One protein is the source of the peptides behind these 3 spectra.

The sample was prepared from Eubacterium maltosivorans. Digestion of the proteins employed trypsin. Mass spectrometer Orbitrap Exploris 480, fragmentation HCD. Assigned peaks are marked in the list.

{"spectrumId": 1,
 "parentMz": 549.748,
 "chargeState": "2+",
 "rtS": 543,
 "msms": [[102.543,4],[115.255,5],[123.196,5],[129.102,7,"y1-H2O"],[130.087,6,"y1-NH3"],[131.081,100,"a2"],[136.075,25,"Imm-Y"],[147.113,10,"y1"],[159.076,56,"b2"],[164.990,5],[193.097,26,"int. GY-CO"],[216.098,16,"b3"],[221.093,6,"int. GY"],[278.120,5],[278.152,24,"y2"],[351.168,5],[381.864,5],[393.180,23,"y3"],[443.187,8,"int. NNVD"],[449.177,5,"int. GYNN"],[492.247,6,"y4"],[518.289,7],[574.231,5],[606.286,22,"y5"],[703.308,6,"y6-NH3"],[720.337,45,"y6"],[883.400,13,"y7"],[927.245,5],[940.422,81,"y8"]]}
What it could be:
1) SAGYNNVDMK (confidence 0.99)

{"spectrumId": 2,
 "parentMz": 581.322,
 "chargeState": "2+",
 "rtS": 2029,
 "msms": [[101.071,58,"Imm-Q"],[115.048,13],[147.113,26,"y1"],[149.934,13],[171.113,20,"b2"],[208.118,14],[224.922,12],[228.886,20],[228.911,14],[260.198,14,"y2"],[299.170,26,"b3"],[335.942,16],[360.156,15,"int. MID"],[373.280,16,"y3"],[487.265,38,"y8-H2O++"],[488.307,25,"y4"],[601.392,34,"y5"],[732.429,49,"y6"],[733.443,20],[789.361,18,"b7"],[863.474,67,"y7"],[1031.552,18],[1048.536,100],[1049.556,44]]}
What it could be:
1) IGQMMIDILK (confidence 0.99)

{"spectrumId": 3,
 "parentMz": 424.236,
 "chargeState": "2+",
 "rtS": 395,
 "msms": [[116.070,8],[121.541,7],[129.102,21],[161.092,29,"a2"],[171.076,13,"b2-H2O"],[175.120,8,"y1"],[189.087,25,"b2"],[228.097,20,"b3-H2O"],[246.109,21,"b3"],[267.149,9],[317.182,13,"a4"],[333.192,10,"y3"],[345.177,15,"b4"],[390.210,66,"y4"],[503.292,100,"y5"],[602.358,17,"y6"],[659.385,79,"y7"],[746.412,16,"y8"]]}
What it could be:
1) TSGVIGTGR (confidence 0.99)

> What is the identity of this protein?
2-hydroxyacid dehydrogenase (CPZ25_006790, A0A4P9C8S8).

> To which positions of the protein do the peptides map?
SAGYNNVDMK (76-85), TSGVIGTGR (146-154), IGQMMIDILK (155-164).

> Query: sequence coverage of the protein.
8% coverage, from 29 of 345 residues.